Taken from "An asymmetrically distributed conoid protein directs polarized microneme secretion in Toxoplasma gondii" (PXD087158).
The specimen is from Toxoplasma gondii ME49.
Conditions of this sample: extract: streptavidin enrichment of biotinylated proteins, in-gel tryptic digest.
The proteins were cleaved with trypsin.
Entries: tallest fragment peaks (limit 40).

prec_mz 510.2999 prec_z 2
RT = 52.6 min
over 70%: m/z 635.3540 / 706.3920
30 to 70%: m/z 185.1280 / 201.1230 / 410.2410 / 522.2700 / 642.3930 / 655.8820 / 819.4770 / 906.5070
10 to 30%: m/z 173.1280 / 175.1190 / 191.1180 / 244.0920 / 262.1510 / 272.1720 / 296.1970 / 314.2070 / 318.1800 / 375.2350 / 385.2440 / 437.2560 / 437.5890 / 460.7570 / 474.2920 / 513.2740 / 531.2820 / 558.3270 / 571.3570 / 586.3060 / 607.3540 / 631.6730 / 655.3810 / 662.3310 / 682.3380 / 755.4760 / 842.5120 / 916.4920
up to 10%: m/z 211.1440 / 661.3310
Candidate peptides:
#1 LSLALM[Oxidation]LSR: confident, 99%
Modifications: oxidation on M6
Precursor mass error: +0.7 ppm
Backbone bonds with an ion: 8 of 8
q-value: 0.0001
Protein: Uncharacterized protein (TGME49_310170, A0A125YTK4)
Precursor neutral mass: 1018.585 Da
Labelled peaks: 173.1280 a(2), 175.1190 y(1), 185.1280 int(LA), 201.1230 b(2), 262.1510 y(2), 296.1970 b(3)-18, 314.2070 b(3), 318.1800 y(5)^2+, 375.2350 y(3), 385.2440 b(4), 410.2410 y(7)^2+, 522.2700 y(4), 571.3570 y(5)-64, 635.3540 y(5), 642.3930 y(6)-64, 706.3920 y(6), 755.4760 y(7)-64, 819.4770 y(7), 842.5120 y(8)-64, 906.5070 y(8)